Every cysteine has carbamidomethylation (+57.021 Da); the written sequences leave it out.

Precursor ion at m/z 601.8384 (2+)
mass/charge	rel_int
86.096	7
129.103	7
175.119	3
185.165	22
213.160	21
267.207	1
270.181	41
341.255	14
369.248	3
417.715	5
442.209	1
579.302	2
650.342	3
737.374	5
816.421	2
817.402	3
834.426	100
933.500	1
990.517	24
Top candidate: VLGVPSAWFAR (prob. 99%)
Mods: none | Theoretical neutral mass: 1201.6608 Da | Mass error: +1.2 ppm | Share of listed intensity explained: 97% | Bonds covered: 7 of 10 | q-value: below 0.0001 | Protein match: Amidase domain-containing protein (SMACR_00678, A0A8S9A025) | Taxon: Sordaria macrospora
Peak labels:
mz,ion
86.096,imm. L/I
175.119,y1
185.165,a2
213.160,b2
270.181,b3
341.255,a4
369.248,b4
417.715,y7(2+)
442.209,int. PSAW
579.302,y4
650.342,y5
737.374,y6
816.421,y7-H2O
817.402,y7-NH3
834.426,y7
933.500,y8
990.517,y9

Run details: Species of origin: Sordaria macrospora. Experimental condition: strain: R19027 (wild type); genotype: wild type; genome: PRJNA391581; material: mycelium; time: 7 days; medium: BMM liquid medium; method: trypsin digestion, pH 8. Digest: trypsin.